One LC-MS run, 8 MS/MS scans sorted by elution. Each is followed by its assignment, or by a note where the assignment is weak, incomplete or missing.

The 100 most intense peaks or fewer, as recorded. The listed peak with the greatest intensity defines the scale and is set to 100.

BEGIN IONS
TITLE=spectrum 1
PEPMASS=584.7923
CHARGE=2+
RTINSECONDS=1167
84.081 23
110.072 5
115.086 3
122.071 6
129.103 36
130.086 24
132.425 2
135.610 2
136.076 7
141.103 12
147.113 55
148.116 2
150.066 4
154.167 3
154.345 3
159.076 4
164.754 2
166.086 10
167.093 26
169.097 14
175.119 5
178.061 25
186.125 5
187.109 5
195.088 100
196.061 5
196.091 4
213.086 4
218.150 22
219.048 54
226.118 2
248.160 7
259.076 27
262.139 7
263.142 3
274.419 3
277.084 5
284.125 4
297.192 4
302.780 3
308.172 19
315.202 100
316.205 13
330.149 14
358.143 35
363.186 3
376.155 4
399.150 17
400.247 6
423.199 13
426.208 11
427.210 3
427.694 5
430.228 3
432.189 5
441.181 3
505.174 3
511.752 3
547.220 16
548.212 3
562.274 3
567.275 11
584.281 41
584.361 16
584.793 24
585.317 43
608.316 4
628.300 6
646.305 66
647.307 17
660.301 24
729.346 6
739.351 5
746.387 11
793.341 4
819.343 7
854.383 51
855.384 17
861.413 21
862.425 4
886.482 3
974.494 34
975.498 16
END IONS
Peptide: GHLDK(+57.02)MDPAK [moderate]
Identified fragments: 84.08 [K-17 immonium]; 110.07 [H immonium]; 129.10 [y1-18]; 130.09 [y1-17]; 141.10 [internal PA-28]; 147.11 [y1]; 148.12 [y1 iso1]; 167.09 [a2]; 169.10 [internal PA]; 195.09 [b2]; 196.09 [b2 iso1]; 213.09 [internal DP]; 218.15 [y2]; 284.13 [internal DPA]; 297.19 [y3-18]; 308.17 [b3]; 315.20 [y3]; 316.21 [y3 iso1]; 423.20 [b4]; 427.69 [b7^2]; 430.23 [y4]; 432.19 [internal DK(+57.02)M]; 547.22 [internal DK(+57.02)MD]; 584.79 [prec^2]; 608.32 [b5]; 739.35 [b6]; 746.39 [y6]; 854.38 [b7]; 855.38 [b7 iso1]; 861.41 [y7]; 974.49 [y8]; 975.50 [y8 iso1]

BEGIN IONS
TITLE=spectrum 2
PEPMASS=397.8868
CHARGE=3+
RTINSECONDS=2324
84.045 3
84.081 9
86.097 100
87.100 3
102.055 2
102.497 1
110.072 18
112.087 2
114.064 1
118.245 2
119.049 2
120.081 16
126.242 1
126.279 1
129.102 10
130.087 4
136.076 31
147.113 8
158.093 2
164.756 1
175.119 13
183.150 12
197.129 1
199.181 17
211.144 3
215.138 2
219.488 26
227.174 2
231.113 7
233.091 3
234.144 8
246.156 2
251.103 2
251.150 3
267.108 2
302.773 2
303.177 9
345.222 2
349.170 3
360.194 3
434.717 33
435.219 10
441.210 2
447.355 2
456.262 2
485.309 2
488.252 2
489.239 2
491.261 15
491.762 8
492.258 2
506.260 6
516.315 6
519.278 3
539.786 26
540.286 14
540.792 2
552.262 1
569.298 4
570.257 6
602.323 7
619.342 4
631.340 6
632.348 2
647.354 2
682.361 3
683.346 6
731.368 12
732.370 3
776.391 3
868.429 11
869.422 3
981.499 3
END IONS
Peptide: IPLHELE(+57.02)QR [moderate]
Identified fragments: 84.05 [E-18 immonium]; 86.10 [L/I immonium]; 87.10 [L/I immonium iso1]; 102.06 [E immonium]; 110.07 [H immonium]; 112.09 [R-17 immonium]; 158.09 [y1-17]; 175.12 [y1]; 183.15 [a2]; 211.14 [b2]; 251.15 [internal LH]; 267.11 [internal HE]; 303.18 [y2]; 360.19 [y8^3]; 434.72 [y6^2]; 435.22 [y6^2 iso1]; 489.24 [y3]; 491.26 [y7^2]; 491.76 [y7^2 iso1]; 539.79 [y8^2]; 540.29 [y8^2 iso1]; 540.79 [y8^2 iso2]; 602.32 [y4]; 731.37 [y5]; 732.37 [y5 iso1]; 776.39 [internal PLHELE(+57.02)]; 868.43 [y6]

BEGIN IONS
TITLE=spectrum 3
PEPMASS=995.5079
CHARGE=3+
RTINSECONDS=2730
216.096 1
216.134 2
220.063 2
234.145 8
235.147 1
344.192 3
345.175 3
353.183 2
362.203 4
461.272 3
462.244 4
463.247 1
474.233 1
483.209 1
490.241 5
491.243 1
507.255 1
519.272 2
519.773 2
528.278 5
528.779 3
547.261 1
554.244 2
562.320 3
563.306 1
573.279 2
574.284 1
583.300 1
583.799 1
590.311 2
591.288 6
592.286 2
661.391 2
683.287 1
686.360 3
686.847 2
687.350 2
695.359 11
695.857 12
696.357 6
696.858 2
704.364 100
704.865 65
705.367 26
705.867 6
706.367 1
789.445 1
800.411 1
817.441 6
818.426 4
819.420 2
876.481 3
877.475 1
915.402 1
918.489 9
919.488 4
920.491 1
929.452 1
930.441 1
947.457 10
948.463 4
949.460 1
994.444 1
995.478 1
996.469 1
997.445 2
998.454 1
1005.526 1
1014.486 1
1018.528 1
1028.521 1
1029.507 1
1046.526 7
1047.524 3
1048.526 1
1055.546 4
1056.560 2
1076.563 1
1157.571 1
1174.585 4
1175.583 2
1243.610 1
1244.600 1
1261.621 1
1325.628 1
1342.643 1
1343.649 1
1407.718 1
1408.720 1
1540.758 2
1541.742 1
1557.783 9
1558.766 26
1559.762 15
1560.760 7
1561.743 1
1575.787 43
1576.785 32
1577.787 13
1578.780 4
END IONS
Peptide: unassigned

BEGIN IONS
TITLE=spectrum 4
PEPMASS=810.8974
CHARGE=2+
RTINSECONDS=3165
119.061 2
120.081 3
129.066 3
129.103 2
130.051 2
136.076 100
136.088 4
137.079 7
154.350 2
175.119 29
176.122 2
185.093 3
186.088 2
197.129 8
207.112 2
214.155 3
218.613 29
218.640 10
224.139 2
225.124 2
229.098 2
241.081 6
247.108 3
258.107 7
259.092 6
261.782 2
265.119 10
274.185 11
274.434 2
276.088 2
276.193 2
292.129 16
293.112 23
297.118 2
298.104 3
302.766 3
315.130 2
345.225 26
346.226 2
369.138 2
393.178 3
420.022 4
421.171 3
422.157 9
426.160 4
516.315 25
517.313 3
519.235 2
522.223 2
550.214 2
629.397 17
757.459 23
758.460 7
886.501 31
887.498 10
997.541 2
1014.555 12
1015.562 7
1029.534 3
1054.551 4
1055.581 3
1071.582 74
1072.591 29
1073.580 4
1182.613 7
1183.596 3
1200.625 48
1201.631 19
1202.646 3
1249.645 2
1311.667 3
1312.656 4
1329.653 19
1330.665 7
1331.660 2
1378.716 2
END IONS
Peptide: no confident match

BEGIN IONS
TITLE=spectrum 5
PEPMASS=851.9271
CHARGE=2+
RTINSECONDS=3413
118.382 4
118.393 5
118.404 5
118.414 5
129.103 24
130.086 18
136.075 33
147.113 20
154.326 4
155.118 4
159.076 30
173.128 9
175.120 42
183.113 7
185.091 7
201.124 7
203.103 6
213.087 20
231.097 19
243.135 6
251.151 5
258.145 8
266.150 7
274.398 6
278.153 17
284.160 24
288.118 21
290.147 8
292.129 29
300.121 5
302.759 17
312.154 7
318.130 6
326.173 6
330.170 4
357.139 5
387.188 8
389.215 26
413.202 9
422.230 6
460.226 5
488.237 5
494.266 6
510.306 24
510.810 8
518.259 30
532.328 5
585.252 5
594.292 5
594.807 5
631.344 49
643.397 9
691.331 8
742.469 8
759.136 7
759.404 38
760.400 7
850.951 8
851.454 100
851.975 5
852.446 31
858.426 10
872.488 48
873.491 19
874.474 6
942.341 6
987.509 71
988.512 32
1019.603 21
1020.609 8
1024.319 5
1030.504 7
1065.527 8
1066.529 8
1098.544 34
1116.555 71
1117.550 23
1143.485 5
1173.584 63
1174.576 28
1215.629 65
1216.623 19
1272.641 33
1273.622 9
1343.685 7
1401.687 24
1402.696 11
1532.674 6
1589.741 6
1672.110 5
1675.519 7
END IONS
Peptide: LSTE(+57.02)VEDLQLEVDR [weak] / LSTEVE(+57.02)DLQLEVDR [very weak]
These differ only in where the modification sits.
Identified fragments, assuming the first: 173.13 [a2]; 175.12 [y1]; 183.11 [b2-18]; 201.12 [b2]; 243.14 [internal LE]; 284.16 [b3-18]; 288.12 [internal TE(+57.02)]; 290.15 [y2]; 387.19 [internal TE(+57.02)V]; 389.22 [y3]; 488.24 [b4]; 494.27 [y8^2]; 518.26 [y4]; 631.34 [y5]; 759.40 [y6]; 760.40 [y6 iso1]; 872.49 [y7]; 873.49 [y7 iso1]; 987.51 [y8]; 988.51 [y8 iso1]; 1098.54 [y9-18]; 1116.56 [y9]; 1117.55 [y9 iso1]; 1215.63 [y10]; 1216.62 [y10 iso1]; 1401.69 [y11]; 1402.70 [y11 iso1]

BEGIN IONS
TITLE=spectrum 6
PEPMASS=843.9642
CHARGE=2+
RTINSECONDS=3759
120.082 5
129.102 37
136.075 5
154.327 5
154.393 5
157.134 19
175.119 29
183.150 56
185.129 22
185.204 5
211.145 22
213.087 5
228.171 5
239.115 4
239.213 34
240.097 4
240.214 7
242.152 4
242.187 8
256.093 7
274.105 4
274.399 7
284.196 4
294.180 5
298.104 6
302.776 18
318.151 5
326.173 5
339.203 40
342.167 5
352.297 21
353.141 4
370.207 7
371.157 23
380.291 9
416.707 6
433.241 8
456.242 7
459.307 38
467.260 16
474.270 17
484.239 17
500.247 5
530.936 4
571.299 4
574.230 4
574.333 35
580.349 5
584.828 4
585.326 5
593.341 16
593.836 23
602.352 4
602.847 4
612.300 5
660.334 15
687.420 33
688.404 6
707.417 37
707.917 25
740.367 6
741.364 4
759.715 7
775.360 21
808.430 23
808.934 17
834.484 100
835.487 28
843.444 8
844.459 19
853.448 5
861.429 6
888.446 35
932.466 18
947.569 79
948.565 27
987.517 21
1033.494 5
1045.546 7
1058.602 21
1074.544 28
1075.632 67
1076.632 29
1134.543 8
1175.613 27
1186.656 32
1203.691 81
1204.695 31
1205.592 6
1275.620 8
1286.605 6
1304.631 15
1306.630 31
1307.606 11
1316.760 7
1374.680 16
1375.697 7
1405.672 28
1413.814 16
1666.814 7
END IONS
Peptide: ASDPIQQLFLDK(+57.02)VR [moderate]
Identified fragments: 120.08 [F immonium]; 175.12 [y1]; 183.15 [internal PI-28]; 211.15 [internal PI]; 213.09 [internal DP]; 242.15 [internal IQ]; 256.09 [b3-18]; 274.11 [b3]; 326.17 [internal DPI]; 339.20 [internal PIQ]; 353.14 [b4-18]; 370.21 [internal IQQ]; 371.16 [b4]; 459.31 [y3]; 467.26 [internal PIQQ]; 484.24 [b5]; 574.33 [y4]; 580.35 [internal PIQQL]; 593.34 [y9-18^2]; 593.84 [y9-17^2]; 602.35 [y9^2]; 612.30 [b6]; 687.42 [y5]; 707.42 [y11^2]; 707.92 [y11^2 iso1]; 740.37 [b7]; 741.36 [b7 iso1]; 808.43 [y13^2]; 808.93 [y13^2 iso1]; 834.48 [y6]; 835.49 [y6 iso1]; 853.45 [b8]; 947.57 [y7]; 948.57 [y7 iso1]; 1058.60 [y8-17]; 1075.63 [y8]; 1076.63 [y8 iso1]; 1186.66 [y9-17]; 1203.69 [y9]; 1204.70 [y9 iso1]; 1316.76 [y10]; 1413.81 [y11]

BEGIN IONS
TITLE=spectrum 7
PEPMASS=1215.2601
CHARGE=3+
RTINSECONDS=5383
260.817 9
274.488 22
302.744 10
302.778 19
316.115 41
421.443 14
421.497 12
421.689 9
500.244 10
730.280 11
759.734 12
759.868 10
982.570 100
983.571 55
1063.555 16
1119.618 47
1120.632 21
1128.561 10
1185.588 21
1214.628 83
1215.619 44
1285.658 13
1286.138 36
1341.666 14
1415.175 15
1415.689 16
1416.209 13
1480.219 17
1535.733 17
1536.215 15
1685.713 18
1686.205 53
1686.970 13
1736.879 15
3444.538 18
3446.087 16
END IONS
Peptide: GEELQQEMQTVDEFLESTGMQIHPQLLENLR isolated at M+1 [strong]
Calculated monoisotopic mass: 3641.7342 Da
Identified fragments: 316.12 [b3]; 982.57 [y8]; 983.57 [y8 iso1]; 1063.56 [y18^2]; 1119.62 [y9]; 1185.59 [y20^2]; 1285.66 [y22^2]; 1415.18 [y24^2]; 1415.69 [y24^2 iso1]; 1736.88 [y15]

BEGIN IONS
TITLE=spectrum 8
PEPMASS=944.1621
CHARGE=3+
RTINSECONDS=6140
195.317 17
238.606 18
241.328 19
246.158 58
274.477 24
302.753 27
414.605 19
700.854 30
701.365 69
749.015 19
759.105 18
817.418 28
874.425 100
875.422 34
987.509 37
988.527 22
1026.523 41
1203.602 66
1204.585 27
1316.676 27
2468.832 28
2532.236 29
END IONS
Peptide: VVGSAANEQVAVQFLLSEIGDIIDDAR isolated at M+1 [strong]
Calculated monoisotopic mass: 2828.4556 Da
Identified fragments: 238.61 [y4^2]; 246.16 [y2]; 817.42 [y7]; 874.43 [y8]; 875.42 [y8 iso1]; 987.51 [y9]; 1026.52 [b11]; 1203.60 [y11]; 1316.68 [y12]

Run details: Sample source (organism): Drosophila melanogaster. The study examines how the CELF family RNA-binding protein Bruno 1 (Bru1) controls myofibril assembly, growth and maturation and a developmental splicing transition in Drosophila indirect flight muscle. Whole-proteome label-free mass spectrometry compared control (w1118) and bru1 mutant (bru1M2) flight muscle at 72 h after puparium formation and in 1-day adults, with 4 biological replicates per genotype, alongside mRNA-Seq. Sample details: material: flight muscle. Digest: trypsin. These are HCD spectra acquired on Q Exactive HF.